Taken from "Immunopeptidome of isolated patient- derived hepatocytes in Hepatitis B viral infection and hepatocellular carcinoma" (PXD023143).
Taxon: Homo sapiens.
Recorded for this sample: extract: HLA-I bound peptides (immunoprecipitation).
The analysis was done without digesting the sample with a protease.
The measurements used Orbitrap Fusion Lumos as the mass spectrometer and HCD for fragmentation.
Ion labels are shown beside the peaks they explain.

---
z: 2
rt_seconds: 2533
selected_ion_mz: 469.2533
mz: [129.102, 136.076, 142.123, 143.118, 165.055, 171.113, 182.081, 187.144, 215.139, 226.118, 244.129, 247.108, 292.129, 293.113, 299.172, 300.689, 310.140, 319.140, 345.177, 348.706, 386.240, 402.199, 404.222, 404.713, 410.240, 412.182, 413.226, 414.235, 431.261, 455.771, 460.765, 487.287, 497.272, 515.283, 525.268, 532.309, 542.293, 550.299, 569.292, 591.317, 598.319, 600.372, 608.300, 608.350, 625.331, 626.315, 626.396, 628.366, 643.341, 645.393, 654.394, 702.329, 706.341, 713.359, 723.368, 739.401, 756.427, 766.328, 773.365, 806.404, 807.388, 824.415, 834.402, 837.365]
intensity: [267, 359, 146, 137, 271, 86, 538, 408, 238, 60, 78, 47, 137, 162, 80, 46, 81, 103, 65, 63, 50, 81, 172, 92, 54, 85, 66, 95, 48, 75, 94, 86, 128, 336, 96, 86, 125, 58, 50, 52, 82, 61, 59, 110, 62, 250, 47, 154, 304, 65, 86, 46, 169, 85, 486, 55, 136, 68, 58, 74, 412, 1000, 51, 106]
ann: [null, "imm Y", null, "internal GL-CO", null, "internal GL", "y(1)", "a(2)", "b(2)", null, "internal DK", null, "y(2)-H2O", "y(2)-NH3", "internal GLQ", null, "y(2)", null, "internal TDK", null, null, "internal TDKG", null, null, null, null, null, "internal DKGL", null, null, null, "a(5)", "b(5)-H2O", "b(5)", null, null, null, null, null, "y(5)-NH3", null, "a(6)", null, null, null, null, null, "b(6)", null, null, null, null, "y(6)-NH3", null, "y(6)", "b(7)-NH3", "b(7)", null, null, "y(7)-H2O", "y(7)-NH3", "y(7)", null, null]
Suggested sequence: ITDKGLQY, probability 99%
Mods: none
Formula: C42H68N10O14
Theoretical neutral mass: 936.4916 Da
Matched intensity: 61%
Protein match: Lipopolysaccharide-binding protein (LBP, P18428)
Observed mass: 936.492 Da